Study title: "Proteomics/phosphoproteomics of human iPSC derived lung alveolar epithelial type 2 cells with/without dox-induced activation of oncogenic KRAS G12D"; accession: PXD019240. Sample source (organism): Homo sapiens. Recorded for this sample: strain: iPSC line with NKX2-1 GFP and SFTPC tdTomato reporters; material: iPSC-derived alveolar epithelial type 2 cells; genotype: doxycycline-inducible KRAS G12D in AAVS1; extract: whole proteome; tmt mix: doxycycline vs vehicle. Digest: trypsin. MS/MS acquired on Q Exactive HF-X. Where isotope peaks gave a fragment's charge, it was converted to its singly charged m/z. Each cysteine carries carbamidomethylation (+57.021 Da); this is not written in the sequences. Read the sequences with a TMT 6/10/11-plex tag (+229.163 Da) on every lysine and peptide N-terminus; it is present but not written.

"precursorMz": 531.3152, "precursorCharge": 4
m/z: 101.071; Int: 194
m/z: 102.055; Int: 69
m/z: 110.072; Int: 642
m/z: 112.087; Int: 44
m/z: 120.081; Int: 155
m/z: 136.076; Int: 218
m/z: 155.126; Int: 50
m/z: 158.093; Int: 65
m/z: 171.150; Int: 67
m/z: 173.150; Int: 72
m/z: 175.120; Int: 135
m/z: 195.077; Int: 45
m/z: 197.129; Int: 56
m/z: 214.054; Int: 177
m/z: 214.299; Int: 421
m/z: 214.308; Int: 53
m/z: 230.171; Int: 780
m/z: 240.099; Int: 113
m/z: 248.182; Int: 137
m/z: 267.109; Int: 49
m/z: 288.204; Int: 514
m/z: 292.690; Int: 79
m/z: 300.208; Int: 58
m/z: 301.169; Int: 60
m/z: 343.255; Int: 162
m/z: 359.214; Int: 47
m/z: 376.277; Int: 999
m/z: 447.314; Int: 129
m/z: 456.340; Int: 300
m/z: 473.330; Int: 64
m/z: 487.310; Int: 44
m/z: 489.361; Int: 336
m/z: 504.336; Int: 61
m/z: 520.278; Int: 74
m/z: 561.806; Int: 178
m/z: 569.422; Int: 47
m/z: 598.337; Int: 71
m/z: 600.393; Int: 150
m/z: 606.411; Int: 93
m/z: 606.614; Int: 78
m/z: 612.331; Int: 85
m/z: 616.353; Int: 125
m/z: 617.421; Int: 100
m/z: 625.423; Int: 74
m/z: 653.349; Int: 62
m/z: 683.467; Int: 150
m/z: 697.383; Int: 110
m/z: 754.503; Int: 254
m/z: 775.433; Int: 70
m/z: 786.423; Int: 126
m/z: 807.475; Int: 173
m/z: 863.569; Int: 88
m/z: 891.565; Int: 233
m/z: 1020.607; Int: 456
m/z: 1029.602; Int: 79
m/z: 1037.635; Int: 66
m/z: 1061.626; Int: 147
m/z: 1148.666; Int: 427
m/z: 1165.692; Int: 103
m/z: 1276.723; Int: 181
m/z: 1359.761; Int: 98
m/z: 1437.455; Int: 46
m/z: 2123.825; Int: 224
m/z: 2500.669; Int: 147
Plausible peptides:
* LLINAHEQQTQQLK, 0.99
Modified residues: only the fixed ones
Precursor mass error: +0.2 ppm
Share of listed intensity explained: 56%
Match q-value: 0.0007
Protein: 1-phosphatidylinositol 4,5-bisphosphate phosphodiesterase beta-4 (PLCB4, Q15147)
Residues the ladder does not order: T10-Q11
Annotation:
376.277 y1
489.361 y2
617.421 y3
616.353 y8²⁺
343.255 b1
456.340 b2
569.422 b3
683.467 b4
754.503 b5
891.565 b6
1020.607 b7
1148.666 b8
1276.723 b9
600.393 y3-NH3
1359.761 b10-H2O
863.569 a6
1061.626 prec²⁺
267.109 HE internal
101.071 Q immonium
102.055 E immonium
110.072 H immonium
230.171 intact tag